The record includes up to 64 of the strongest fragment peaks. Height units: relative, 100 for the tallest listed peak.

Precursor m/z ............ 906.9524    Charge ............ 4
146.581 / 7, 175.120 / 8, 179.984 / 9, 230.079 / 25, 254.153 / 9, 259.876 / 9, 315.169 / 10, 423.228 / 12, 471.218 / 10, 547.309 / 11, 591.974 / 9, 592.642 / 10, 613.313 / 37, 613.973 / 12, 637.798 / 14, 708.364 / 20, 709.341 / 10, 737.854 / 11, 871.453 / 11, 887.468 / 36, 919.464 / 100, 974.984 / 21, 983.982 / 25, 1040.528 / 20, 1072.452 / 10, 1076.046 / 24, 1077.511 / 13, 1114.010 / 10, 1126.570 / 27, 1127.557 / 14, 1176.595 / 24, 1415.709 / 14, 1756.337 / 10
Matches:
- DGGLGADGTATSSLAVTAIEPPLDHLAGSHHEPM[Oxidation]KR | 0.90
PTMs: oxidation on M34; Elemental formula: C153H246N46O54S; Monoisotopic mass: 3623.7638 Da; Mass error: +4.6 ppm; Share of listed intensity explained: 68%; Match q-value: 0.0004; Measured neutral mass: 3623.780 Da
Fragment ions:
175.12 y1+
547.31 y4+
1415.71 y12+
708.36 y12++
919.46 y16++
613.31 y16+++
983.98 y17++
1040.53 y18++
1076.05 y19++
1126.57 y20++
230.08 b3+
471.22 b6+
887.47 y16-CH4SO++
974.98 y17-H2O++
1072.45 b13-H2O+
423.23 PPLD internal

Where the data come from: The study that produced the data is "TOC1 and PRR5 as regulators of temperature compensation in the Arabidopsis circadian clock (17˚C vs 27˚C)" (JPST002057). organism=Arabidopsis thaliana. Proteins were subjected to digestion with trypsin. Fragment spectra were generated by HCD and measured on Orbitrap Exploris 480.